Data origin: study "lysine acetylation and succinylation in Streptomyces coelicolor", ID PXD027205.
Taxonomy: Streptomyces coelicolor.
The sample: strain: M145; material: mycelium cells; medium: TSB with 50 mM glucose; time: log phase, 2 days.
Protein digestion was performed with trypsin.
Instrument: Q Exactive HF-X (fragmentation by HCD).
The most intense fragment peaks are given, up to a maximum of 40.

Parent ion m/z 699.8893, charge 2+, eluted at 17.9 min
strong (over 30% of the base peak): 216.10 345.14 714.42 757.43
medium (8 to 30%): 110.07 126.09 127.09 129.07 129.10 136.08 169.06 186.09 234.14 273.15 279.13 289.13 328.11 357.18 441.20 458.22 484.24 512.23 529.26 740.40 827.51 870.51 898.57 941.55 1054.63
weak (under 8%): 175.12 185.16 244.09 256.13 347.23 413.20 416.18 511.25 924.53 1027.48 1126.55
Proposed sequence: TNELAIPK[+43.0058]SVQR (0.80)
Precursor neutral mass: 1397.764 Da
Ions assigned: 175.12 (y1), 757.43 (y6), 870.51 (y7), 941.55 (y8), 1054.63 (y9), 216.10 (b2), 345.14 (b3), 458.22 (b4), 529.26 (b5), 740.40 (y6-17), 924.53 (y8-17), 328.11 (b3-17), 441.20 (b4-17), 511.25 (b5-18), 512.23 (b5-17), 244.09 (int NE), 357.18 (int NEL)